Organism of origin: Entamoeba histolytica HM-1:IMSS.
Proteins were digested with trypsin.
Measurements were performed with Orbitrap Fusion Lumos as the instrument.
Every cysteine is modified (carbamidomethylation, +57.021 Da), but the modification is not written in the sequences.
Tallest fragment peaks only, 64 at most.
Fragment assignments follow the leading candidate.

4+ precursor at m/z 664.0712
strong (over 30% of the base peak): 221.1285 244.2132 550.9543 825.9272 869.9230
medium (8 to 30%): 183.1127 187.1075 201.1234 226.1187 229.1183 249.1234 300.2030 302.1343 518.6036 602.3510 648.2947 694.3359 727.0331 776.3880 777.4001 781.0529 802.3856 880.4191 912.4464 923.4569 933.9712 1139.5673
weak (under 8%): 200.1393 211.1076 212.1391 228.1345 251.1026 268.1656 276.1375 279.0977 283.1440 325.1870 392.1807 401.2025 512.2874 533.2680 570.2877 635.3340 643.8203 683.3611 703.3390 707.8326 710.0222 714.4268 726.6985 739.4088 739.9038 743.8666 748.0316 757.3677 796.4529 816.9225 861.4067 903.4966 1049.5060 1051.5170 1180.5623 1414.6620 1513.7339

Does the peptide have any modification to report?
Yes. Mods: oxidation on M6.

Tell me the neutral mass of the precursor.
2652.256 Da, from (m/z − 1.00728) × 4.

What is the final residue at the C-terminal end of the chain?
Arginine, symbol R.

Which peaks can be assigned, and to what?
m/z 533.2680: y4
m/z 648.2947: y5 +D
m/z 776.3880: y6 +K
m/z 923.4569: y7 +F
m/z 1051.5170: y8 +Q
m/z 1180.5623: y9 +E
m/z 1414.6620: y11 +SF
m/z 707.8326: y11 2+
m/z 1513.7339: y12 +V
m/z 757.3677: y12 2+
m/z 869.9230: y14 2+ +PQ
m/z 933.9712: y15 2+ +K
m/z 748.0316: y18 3+ +DLM(ox)
m/z 802.3856: y19 3+ +Y
m/z 249.1234: b2 +TF
m/z 861.4067: y14-NH3 2+
m/z 221.1285: a2
m/z 325.1870: int(PQV)
m/z 392.1807: int(YDL)

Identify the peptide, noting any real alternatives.
TFYDLM(ox)KPQVSFEQFKDEQTR
Estimated confidence: 99%

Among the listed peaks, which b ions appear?
b2.

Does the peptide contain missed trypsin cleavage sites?
After K16; 1 in total.